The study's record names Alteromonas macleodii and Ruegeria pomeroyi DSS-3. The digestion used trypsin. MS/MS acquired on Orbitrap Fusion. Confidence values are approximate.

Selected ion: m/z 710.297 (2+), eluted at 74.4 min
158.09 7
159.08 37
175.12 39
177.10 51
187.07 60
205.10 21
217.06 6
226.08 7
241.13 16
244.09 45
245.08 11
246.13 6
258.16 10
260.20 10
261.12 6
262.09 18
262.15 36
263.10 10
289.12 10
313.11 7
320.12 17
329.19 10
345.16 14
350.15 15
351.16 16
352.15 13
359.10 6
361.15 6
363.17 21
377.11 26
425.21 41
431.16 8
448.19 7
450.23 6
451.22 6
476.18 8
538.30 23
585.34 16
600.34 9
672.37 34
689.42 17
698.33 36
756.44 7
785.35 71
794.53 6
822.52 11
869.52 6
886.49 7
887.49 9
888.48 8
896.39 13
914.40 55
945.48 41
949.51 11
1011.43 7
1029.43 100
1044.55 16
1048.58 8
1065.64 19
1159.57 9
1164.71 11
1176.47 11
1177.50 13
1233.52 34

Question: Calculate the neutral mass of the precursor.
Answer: From (m/z − 1.00728) × 2 we get 1418.579 Da.

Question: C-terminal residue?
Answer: It is arginine (R).

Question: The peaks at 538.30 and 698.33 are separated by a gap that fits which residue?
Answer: Taking the difference yields 160.03, in agreement with cysteine (C) with carbamidomethylation, residue mass 160.03.

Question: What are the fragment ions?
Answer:
  1029.43 y8
  187.07 b2
  914.40 y7
  177.10 int GF-28
  244.09 b3
  425.21 y3
  175.12 y1
  159.08 a2
  262.15 y2
  698.33 y5
  1233.52 y10
  538.30 y4
  205.10 int GF
  320.12 int GFD
  896.39 y7-18
  245.08 int DE
  263.10 int FD
  1011.43 y8-18
  158.09 y1-17
  226.08 b3-18
  361.15 int SC[+57.0215]L

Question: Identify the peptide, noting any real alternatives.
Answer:
  GEGFDESC[+57.0215]LYSR (secure)
Probably co-isolated: M[+15.9949]NDVC[+57.0215]ISPEALR (2+), giving b2 262.09, b3 377.11, b4 476.18, y5 585.34, y6 672.37, y8 945.48, y9 1044.55, y10 1159.57